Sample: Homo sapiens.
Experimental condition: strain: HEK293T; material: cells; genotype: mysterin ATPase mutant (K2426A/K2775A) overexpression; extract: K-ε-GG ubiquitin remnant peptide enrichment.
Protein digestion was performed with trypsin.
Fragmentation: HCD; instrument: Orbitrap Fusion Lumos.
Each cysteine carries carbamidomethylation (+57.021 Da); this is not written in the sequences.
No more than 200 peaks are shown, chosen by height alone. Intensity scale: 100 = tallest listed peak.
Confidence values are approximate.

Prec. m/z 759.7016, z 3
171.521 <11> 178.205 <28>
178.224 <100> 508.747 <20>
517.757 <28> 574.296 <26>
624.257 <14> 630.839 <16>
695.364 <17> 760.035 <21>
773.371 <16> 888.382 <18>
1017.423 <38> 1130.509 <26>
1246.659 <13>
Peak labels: 508.747 (b8-H2O++) | 517.757 (b8++) | 574.296 (b9++) | 630.839 (b10++) | 695.364 (b11++) | 773.371 (y6) | 888.382 (y7) | 1017.423 (y8) | 1130.509 (y9)
Hits:
* HLK(+114.04)STHSELLEDYYQSGR: 90%
PTMs: a diglycine remnant of ubiquitin on K3
Theoretical neutral mass: 2276.0822 Da
Precursor mass error: +0.4 ppm
Cleavages seen: 5 of 17
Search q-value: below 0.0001
Taxon: Homo sapiens
Observed mass: 2276.083 Da